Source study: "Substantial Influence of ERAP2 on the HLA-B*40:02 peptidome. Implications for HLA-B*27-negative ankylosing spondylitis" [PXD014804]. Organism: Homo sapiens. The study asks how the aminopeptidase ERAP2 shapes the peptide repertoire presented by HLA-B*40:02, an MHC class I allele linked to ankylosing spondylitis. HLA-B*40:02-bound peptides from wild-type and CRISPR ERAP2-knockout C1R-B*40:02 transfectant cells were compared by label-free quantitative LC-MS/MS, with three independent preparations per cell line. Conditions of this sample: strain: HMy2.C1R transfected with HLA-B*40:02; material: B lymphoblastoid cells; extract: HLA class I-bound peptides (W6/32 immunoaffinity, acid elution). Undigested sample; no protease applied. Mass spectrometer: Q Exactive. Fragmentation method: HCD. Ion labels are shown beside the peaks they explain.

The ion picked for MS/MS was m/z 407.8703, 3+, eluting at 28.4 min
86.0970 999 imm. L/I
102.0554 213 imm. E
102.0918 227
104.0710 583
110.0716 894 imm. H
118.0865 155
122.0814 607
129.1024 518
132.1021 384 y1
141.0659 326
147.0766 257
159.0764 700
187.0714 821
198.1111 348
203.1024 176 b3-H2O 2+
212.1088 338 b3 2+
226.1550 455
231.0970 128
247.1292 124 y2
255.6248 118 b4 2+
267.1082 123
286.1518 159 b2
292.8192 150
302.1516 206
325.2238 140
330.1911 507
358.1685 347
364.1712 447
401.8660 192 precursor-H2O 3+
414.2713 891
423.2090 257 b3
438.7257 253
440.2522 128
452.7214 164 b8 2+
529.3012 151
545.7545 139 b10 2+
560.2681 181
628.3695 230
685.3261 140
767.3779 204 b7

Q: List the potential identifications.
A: REHSSLGHADL
Estimated confidence: 0.99